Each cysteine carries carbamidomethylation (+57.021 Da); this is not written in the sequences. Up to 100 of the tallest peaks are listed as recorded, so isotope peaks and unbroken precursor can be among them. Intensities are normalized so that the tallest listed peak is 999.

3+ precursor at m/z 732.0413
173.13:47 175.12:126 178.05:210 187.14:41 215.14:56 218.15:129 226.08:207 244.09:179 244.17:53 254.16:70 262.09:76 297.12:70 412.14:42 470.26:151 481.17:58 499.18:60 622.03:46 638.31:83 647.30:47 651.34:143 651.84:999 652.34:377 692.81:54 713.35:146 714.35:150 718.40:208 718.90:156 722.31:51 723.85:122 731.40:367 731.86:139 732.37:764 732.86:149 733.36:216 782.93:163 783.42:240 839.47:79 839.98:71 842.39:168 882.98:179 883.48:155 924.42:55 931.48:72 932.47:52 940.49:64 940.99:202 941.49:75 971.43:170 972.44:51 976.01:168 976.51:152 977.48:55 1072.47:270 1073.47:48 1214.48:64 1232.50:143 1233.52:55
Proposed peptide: ENADSLQ[Deamidated]ASLRPHADELKAK (strong)
Chemical formula: C92H152N28O34 | Precursor mass error: -0.2 ppm | Cleavages seen: 7 of 19 | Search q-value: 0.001 | From protein: Apolipoprotein A-IV (APOA4, P06727) | Neutral mass: 2193.102 Da | Order not fixed by the main ion series: E1-N2, A8-K18, A19-K20
What each peak is: y2 at 218.15; y13++ at 718.40; y14++ at 782.93; y15++ at 839.47; y16++ at 882.98; y17++ at 940.49; y18++ at 976.01; b2 at 244.09; b2-H2O at 226.08; b3-H2O at 297.12; b4-H2O at 412.14; b5-H2O at 499.18; y13++ isotope at 718.90; y14++ isotope at 783.42; y16++ isotope at 883.48; y18++ isotope at 976.51

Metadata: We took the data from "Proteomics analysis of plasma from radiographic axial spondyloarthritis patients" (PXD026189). In terms of species, the sample is from Homo sapiens. Recorded for this sample: material: depleted plasma; treatment: adalimumab; clinical group: axial spondyloarthritis, responder. Enzymatic digestion was performed using trypsin. Recorded on Q Exactive HF.